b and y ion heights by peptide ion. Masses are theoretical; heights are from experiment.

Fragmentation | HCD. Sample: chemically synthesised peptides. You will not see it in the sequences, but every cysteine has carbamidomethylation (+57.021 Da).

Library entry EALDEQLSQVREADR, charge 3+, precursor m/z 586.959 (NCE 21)
175.119	21	y1
201.087	157	b2
314.171	42	b3
323.667	58	y5^2
373.201	68	y6^2
429.198	28	b4
437.230	116	y7^2
480.746	657	y8^2
537.289	600	y9^2
558.241	17	b5
601.318	744	y10^2
665.839	563	y11^2
723.353	999	y12^2
779.895	434	y13^2
799.383	8	b7
815.413	493	y14^2

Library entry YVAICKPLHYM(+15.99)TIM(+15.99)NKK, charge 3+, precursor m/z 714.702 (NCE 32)
147.113	559	y1
263.139	999	b2
275.208	220	y2
334.176	535	b3
536.286	121	y4
599.291	107	y9^2
696.844	127	b11^2
704.360	348	y11^2
768.407	220	y12^2
848.423	466	y13^2
904.965	159	y14^2
940.483	789	y15^2
998.496	101	b16^2
1060.517	160	y8
1407.712	116	y11

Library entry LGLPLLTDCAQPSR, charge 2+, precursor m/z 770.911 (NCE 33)
171.113	152	b2
175.119	122	y1
262.151	33	y2
284.197	127	b3
359.204	593	y3
381.250	189	b4
487.262	124	y4
494.334	192	b5
524.248	47	y9^2
558.299	148	y5
607.418	54	b6
629.316	744	y11^2
685.858	28	y12^2
718.330	411	y6
833.357	416	y7
934.405	999	y8
1047.489	841	y9
1160.573	230	y10
1257.626	536	y11

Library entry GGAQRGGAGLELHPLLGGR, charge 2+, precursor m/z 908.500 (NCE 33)
175.119	263	y1
186.087	47	b3
232.140	73	y2
289.162	277	y3
314.146	47	b4
402.246	166	y4
470.247	489	b5
527.268	54	b6
602.813	513	b13^2
612.383	999	y6
651.339	86	b14^2
707.881	375	b15^2
749.442	315	y7
751.931	64	y15^2
764.423	379	b16^2
851.479	64	y17^2
862.526	562	y8
954.475	666	b11
1067.559	344	b12
1161.674	208	y11
1204.618	812	b13
1289.732	92	y13
1346.754	549	y14

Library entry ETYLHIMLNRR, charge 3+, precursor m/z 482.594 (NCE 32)
166.114	2	y2^2
175.119	111	y1
223.135	6	y3^2
231.098	34	b2
279.677	14	y4^2
345.197	120	y5^2
394.161	8	b3
401.739	369	y6^2
445.263	12	y3
470.269	999	y7^2
526.811	582	y8^2
558.347	16	y4
608.343	573	y9^2
636.332	18	b10^2
658.866	179	y10^2
689.388	43	y5
802.472	31	y6

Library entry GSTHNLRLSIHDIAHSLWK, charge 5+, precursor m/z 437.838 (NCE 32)
145.061	228	b2
147.113	501	y1
267.158	27	y4^2
333.192	999	y2
335.687	339	y5^2
369.530	155	y9^3
371.206	216	y6^2
383.167	35	b4
383.701	39	b7^2
406.223	53	b11^3
407.224	60	y10^3
427.748	150	y7^2
440.243	111	b8^2
444.565	583	b12^3
446.276	259	y3
483.759	461	b9^2
485.261	250	y8^2
505.939	44	b14^3
533.308	704	y4
540.301	161	b10^2
551.625	45	b15^3
553.791	146	y9^2
580.636	53	b16^3
601.672	167	y15^3
608.831	91	b11^2
666.344	663	b12^2
670.367	356	y5
722.886	180	b13^2
741.404	391	y6
758.405	184	b14^2
854.488	53	y7
966.512	44	b9

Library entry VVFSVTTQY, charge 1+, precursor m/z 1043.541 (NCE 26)
199.144	337	b2
310.140	494	y2
346.213	379	b3
411.187	297	y3
433.245	999	b4
512.235	541	y4
532.313	740	b5
611.304	223	y5
633.361	703	b6
734.408	178	b7
845.404	212	y7
862.467	332	b8
944.472	9	y8

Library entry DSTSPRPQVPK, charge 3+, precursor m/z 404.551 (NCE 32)
147.113	298	y1
203.066	123	b2
244.166	999	y2
343.234	36	y3
362.727	15	y6^2
411.253	430	y7^2
454.769	301	y8^2
505.293	172	y9^2
548.809	24	y10^2
568.345	55	y5
724.446	17	y6
821.499	95	y7
908.531	19	y8